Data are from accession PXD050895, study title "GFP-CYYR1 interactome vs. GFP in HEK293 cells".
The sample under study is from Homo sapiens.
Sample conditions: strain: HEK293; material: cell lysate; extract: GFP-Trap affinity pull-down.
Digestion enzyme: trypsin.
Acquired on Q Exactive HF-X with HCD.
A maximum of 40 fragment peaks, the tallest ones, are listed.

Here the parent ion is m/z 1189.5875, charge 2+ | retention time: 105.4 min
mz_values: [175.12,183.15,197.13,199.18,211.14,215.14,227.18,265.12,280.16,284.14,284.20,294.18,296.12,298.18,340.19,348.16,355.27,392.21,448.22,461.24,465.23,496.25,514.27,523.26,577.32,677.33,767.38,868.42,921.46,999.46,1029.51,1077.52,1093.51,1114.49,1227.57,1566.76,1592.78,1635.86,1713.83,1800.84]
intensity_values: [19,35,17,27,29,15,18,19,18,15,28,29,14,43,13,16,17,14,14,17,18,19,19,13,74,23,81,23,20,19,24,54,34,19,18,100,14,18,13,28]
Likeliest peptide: ITTYVSFPLELDMTPFMASSK
Estimated confidence: 0.99
Chemical formula: C109H168N22O33S2 | Precursor error: +0.8 ppm | Intensity explained: 51% | Bonds covered: 11 of 20 | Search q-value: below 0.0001 | Organism: Homo sapiens | Order not fixed by the main ion series: I1-T2, T3-V5, P8-E10, P15-F16, A18-K21
Fragment matches:
183.15  internal PL-CO
197.13  b2-H2O
211.14  internal PL
215.14  b2
265.12  internal TY
298.18  b3-H2O
340.19  internal PLE
392.21  y4
461.24  b4-H2O
465.23  internal TTYV
523.26  y5
767.38  y7
868.42  y8
999.46  y9
1114.49  y10
1227.57  y11
1566.76  y14
1713.83  y15
1800.84  y16